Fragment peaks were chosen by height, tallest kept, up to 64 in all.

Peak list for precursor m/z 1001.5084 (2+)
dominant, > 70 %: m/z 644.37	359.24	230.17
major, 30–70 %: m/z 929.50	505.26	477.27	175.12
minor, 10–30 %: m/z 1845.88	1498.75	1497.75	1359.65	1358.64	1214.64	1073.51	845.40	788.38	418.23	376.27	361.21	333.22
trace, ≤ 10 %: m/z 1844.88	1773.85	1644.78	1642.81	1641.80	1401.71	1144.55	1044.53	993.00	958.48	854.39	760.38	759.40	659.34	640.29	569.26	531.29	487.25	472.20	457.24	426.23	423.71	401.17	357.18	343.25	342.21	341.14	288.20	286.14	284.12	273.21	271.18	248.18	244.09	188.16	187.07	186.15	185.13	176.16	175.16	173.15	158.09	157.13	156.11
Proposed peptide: (tmt)-MGSPGEGIDAVDLGDALR (99%)
Monoisotopic mass: 2001.0040 Da | Mass error: -0.9 ppm | Matched intensity: 88% | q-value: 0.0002 | Measured neutral mass: 2001.002 Da | Order not fixed by the main ion series: P4-G5, G14-D15
Peak annotations:
- y1, 175.12
- y2, 288.20
- y3, 359.24
- y5, 531.29
- y6, 644.37
- y7, 759.40
- y9, 929.50
- y10, 1044.53
- y12, 1214.64
- y15, 1497.75
- y17, 1641.80
- b1, 361.21
- b2, 418.23
- b3, 505.26
- b5, 659.34
- b6, 788.38
- b7, 845.40
- b8, 958.48
- b9, 1073.51
- b10, 1144.55
- b12, 1358.64
- y1-NH3, 158.09
- y2-NH3, 271.18
- y3-NH3, 342.21
- y4-NH3, 457.24
- b3-H2O, 487.25
- a1, 333.22
- a3, 477.27
- a6, 760.38
- precursor-NH3++, 993.00
- int AL-CO, 157.13
- int AL, 185.13
- int GE, 187.07
- int GEG, 244.09
- int PGE, 284.12
- int GID, 286.14
- int PGEG, 341.14
- int GEGI, 357.18
- int DAVD, 401.17
- int PGEGID, 569.26
- tag ion, 230.17
- b12 isotope, 1359.65
- y15 isotope, 1498.75
- y17 isotope, 1642.81

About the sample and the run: This sample is of Drosophila melanogaster origin. Experimental condition: run type: fraction series; strain: w1118; material: thorax (skeletal muscle), male; mixed conditions: age 1 week and 8 weeks; fraction: 9. Peptides were produced with trypsin as the protease. Setup: Orbitrap Fusion, HCD.